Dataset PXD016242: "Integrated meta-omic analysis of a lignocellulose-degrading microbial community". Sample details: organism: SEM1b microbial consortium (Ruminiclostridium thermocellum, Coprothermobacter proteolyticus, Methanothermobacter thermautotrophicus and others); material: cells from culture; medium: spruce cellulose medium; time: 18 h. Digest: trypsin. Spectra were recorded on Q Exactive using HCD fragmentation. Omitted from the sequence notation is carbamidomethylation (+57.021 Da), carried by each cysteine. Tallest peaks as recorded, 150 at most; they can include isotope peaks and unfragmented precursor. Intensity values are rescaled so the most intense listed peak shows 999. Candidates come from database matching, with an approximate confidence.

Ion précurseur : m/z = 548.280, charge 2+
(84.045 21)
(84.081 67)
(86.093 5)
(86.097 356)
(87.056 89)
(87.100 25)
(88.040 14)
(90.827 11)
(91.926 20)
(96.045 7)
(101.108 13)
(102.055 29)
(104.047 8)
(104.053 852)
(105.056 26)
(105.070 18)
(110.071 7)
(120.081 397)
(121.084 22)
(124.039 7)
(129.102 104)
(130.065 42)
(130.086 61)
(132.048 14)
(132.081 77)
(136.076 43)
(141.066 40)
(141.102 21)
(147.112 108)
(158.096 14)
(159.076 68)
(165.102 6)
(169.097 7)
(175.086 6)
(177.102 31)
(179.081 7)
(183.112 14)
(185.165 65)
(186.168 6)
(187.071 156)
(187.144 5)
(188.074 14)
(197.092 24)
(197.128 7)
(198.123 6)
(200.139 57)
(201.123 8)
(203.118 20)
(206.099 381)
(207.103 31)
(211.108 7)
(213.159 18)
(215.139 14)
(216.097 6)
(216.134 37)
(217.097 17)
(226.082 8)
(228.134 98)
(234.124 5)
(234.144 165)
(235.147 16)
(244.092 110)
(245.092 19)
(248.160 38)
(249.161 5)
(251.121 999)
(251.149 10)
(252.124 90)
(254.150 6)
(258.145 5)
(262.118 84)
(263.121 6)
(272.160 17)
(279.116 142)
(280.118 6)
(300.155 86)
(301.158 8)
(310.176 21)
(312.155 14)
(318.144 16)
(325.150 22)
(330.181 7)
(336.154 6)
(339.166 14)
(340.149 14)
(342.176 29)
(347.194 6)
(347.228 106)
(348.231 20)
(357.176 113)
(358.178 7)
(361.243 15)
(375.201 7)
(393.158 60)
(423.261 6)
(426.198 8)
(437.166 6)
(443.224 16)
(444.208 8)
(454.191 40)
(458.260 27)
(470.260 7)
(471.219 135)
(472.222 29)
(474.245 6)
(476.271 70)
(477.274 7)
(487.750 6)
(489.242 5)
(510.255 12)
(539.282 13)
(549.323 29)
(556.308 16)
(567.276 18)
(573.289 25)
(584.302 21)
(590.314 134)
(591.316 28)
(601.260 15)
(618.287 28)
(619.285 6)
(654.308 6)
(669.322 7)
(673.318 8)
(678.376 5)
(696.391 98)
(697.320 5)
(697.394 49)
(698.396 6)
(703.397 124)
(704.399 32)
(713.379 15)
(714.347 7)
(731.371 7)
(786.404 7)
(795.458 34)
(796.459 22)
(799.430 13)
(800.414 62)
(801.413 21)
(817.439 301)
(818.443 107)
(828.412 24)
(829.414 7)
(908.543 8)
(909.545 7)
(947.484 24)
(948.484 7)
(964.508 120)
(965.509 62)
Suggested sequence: MFNLNEISK
Reliability: firm
Elemental formula: C48H78N12O15S
Share of listed intensity explained: 73%
Backbone bonds with an ion: 8 of 8
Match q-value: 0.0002
Taxon: Acetivibrio thermocellus
Precursor neutral mass: 1094.545 Da
Order taken from the database: none
Assignments:
a2	251.121
immonium M	104.053
immonium F	120.081
immonium L/I	86.097
y7	817.439
y2	234.144
b2	279.116
int(NLNE)	471.219
y5	590.314
y6	703.397
y8	964.508
int(LNE)	357.176
int(NE)	244.092
y1	147.112
y7 isotope	818.443
y3	347.228
y1-H2O	129.102
int(NL)	228.134
a2 isotope	252.124
immonium N	87.056
int(FN)	262.118
y4	476.271
immonium K-NH3	84.081
y8 isotope	965.509
y7-NH3	800.414
y1-NH3	130.086
b3	393.158
int(NL-CO)	200.139
y2-H2O	216.134
y6 isotope	704.399
int(NLNE) isotope	472.222
int(NLN)	342.176
immonium E	102.055
y5 isotope	591.316
y4-H2O	458.260
immonium M isotope	105.056
immonium L/I isotope	87.100
y5-NH3	573.289
y8-NH3	947.484
immonium F isotope	121.084
immonium E-H2O	84.045
y7-NH3 isotope	801.413
y3 isotope	348.231
y2 isotope	235.147
int(LNE-H2O)	339.166
int(IS-H2O)	183.112
immonium K	101.108
y7-H2O	799.430
int(IS)	201.123
int(NE-H2O)	226.082
int(NEIS)	444.208
int(LNEI)	470.260
y4 isotope	477.274
int(FNL)	375.201
y8-NH3 isotope	948.484
int(LNE) isotope	358.178
b2 isotope	280.118
y8-NH3²⁺	474.245
int(FN) isotope	263.121
int(NE-CO)	216.097
int(FN-CO)	234.124
int(FNLN)	489.242
Another precursor seems to contribute: GELVFSTITK (2+, m/z 547.81): b2 187.071, y2 248.160, b3 300.155, y3 361.243, y5 549.323, y6 696.391, y7 795.458, y8 908.543